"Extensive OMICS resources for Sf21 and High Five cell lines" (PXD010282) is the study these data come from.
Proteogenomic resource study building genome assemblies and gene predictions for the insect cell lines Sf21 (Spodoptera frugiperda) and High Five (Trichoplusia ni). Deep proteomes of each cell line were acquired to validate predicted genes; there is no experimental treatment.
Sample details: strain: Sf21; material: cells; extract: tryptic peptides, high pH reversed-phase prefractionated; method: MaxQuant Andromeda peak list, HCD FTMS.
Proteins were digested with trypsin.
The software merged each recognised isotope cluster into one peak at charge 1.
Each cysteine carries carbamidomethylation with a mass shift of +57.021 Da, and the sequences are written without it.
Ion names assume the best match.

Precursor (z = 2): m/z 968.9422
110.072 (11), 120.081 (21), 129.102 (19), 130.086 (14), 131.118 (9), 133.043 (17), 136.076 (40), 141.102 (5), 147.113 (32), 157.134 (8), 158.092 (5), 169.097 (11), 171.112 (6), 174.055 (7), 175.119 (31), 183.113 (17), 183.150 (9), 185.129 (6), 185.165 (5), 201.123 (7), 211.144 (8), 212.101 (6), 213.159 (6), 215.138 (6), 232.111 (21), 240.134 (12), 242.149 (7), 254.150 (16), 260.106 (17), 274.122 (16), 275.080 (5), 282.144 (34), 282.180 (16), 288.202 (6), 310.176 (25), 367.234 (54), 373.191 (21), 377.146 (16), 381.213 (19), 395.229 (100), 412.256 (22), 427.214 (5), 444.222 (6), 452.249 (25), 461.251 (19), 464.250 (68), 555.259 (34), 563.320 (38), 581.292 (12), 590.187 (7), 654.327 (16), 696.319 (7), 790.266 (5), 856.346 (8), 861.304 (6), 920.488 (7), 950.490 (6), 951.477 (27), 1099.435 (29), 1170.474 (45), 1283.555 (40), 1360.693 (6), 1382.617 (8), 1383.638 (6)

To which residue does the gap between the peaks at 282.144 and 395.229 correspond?
They sit 113.085 apart, and that matches leucine or isoleucine (L/I) (residue mass 113.084).

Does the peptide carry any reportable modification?
Yes, specifically cyclisation to pyroglutamate on the N-terminus.

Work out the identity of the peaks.
147.113 (y1 +K) | 310.176 (y2 +Y) | 381.213 (y3 +A) | 452.249 (y4 +A) | 581.292 (y5 +E) | 696.319 (y6 +D) | 856.346 (y7 +C) | 1099.435 (y9 +EN) | 1170.474 (y10 +A) | 1283.555 (y11 +L) | 1382.617 (y12 +V) | 282.144 (b3 +(pyro)-QAV) | 395.229 (b4 +L) | 555.259 (b5 +C) | 654.327 (b6 +V) | 129.102 (y1-H2O) | 130.086 (y1-NH3) | 254.150 (a3) | 367.234 (a4) | 157.134 (internal LA-CO) | 171.112 (internal AV) | 185.129 (internal LA) | 185.165 (internal VL-CO) | 213.159 (internal VL) | 232.111 (internal CV-CO) | 260.106 (internal CV) | 274.122 (internal LC) | 275.080 (internal NC) | 373.191 (internal VLC) | 133.043 (imm. C(cam)) | 136.076 (imm. Y)

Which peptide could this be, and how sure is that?
(pyro)-QAVLCVLAENCDEAAYK
Probability: 99%